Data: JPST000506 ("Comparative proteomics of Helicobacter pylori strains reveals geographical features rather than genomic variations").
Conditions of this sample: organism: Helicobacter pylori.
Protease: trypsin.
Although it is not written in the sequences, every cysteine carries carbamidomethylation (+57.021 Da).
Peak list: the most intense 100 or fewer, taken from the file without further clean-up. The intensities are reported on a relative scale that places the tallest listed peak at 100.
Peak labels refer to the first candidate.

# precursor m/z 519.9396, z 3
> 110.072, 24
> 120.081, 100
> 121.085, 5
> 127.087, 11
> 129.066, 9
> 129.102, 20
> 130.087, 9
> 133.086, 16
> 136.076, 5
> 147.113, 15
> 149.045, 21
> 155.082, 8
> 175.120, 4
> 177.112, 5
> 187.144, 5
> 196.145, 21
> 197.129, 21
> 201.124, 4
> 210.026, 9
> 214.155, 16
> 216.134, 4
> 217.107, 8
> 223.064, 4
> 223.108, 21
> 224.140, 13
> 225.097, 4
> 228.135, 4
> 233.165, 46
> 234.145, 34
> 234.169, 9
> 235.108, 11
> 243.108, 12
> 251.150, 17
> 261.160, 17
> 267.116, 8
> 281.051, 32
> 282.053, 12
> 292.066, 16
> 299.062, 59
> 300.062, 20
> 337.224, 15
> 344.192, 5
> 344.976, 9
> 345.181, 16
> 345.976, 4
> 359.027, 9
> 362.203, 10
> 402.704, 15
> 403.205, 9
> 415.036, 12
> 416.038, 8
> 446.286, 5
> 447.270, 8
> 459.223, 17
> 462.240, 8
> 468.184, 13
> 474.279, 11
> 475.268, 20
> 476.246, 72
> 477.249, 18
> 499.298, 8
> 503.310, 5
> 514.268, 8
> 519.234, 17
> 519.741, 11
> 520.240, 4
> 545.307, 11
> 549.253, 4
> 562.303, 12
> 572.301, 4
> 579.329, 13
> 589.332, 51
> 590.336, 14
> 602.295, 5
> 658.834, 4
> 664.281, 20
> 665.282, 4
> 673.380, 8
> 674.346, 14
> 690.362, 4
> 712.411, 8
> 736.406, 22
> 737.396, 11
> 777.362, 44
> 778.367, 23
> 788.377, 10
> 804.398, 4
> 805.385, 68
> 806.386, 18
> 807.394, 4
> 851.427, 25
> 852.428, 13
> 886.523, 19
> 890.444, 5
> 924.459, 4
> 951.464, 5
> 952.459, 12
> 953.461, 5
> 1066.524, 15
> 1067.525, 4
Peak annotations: 110.072 [Imm-H], 120.081 [Imm-F], 121.085 [Imm-F M+1], 129.102 [y_1-18], 130.087 [y_1-17], 147.113 [y_1], 214.155 [a_2], 216.134 [y_2-18], 224.140 [b_2-18], 225.097 [HS internal], 228.135 [LN internal], 233.165 [FL-28 internal], 234.145 [y_2], 234.169 [FL-28 internal M+1], 243.108 [NQ internal], 251.150 [IH internal], 261.160 [FL internal], 337.224 [b_3-18], 344.192 [y_3-18], 345.181 [y_3-17], 362.203 [y_3], 402.704 [b_7-18^2+], 403.205 [b_7-18^2+ M+1], 459.223 [y_4-17], 468.184 [HSQD internal], 474.279 [b_4-18], 475.268 [b_4-17], 476.246 [y_4], 477.249 [y_4 M+1], 514.268 [parent-17^3+], 562.303 [b_5-17], 572.301 [y_5-17], 579.329 [b_5], 589.332 [y_5], 590.336 [y_5 M+1], 602.295 [y_10^2+], 658.834 [y_11^2+], 690.362 [b_6-17], 736.406 [y_6], 804.398 [b_7-18], 805.385 [b_7-17], 806.386 [b_7-17 M+1], 807.394 [b_7-17 M+2], 851.427 [y_7], 852.428 [y_7 M+1], 951.464 [b_8-18], 952.459 [b_8-17], 953.461 [b_8-17 M+1], 1066.524 [y_9], 1067.525 [y_9 M+1]
Sequences that fit:
* QIIHSQDFLNQSK (0.99)
Mods: none
Intensity explained: 59%
Bonds covered: 11 of 12
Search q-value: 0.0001
Order not shown by the fragments: Q1-I2